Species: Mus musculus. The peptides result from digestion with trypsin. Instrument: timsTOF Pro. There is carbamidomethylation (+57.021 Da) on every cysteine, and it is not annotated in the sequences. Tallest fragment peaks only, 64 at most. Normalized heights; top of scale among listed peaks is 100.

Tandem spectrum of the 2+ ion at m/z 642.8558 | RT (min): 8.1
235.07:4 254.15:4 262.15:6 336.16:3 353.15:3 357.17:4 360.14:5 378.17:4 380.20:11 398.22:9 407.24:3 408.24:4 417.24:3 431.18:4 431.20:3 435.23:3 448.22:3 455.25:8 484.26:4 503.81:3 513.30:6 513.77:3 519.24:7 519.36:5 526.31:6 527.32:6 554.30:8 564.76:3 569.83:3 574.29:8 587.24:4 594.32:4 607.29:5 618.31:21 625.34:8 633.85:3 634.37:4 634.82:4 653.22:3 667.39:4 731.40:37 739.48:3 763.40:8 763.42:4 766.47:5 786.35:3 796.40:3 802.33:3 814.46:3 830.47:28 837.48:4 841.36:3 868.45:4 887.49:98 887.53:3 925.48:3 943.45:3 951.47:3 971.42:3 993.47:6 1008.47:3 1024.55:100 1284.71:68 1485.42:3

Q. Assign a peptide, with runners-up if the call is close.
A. {"FLHGVIVAADSR": "99%"}

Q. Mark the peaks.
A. y10 1024.55 | y9 887.49 | precursor 1284.71 | y7 731.40 | y8 830.47 | y6 618.31 | b3-18 380.20 | b3 398.22 | b5 554.30 | b4 455.25 | y5 519.24 | a5 526.31 | y2 262.15 | b7 766.47 | y3-17 360.14 | b6 667.39 | internal-VAAD 357.17 | y4-17 431.18 | b8 837.48 | y4 448.22 | precursor-18(2+) 633.85 | internal-LHGV 407.24

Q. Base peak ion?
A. At m/z 1024.55 the ion is y10, which denotes the last 10 residues (HGVIVAADSR), charge 1+.

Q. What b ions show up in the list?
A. b3, b4, b5, b6, b7 and b8.

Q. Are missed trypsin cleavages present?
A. No site was missed.